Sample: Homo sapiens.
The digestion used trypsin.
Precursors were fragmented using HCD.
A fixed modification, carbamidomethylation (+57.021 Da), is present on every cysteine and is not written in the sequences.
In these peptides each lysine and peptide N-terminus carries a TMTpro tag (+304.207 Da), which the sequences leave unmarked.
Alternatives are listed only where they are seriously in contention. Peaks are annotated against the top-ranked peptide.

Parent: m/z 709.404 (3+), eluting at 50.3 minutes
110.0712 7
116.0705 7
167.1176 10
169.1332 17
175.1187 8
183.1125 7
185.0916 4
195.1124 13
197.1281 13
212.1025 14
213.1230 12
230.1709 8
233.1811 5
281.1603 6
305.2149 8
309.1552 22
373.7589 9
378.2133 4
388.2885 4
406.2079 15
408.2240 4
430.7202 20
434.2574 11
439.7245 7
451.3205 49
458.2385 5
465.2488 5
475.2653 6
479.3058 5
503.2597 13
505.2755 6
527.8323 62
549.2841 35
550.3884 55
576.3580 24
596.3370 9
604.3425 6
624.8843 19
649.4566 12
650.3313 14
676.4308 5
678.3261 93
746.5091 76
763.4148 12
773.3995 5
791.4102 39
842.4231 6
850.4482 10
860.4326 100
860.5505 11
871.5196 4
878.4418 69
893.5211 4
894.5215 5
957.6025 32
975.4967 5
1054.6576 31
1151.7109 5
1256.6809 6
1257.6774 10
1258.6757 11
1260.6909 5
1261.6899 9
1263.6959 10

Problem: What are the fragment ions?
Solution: y1 +K = 451.3205; y2 +V = 550.3884; y3 +V = 649.4566; y4 +P = 746.5091; y4++ = 373.7589; y5 +N = 860.5505; y6 +P = 957.6025; y6++ = 479.3058; y7 +P = 1054.6576; y7++ = 527.8323; y8 +P = 1151.7109; y8++ = 576.3580; y9++ +P = 624.8843; b1 +E = 434.2574; b2 +D = 549.2841; b3 +E = 678.3261; b4 +I = 791.4102; b5 +S = 878.4418; b6 +P = 975.4967; b4-H2O = 773.3995; b5-H2O = 860.4326; a3 = 650.3313; a4 = 763.4148; a5 = 850.4482; int(PP-CO) = 167.1176; int(PV-CO) = 169.1332; int(SP) = 185.0916; int(PP) = 195.1124; int(PV) = 197.1281; int(PN) = 212.1025; int(PPN) = 309.1552; int(PPPN) = 406.2079; int(PNPV) = 408.2240; int(PPPPN) = 503.2597; int(PPNPV) = 505.2755; int(PPNPVV) = 604.3425; whole tag = 305.2149

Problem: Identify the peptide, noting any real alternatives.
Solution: EDEISPPPPNPVVK
Confidence: 99%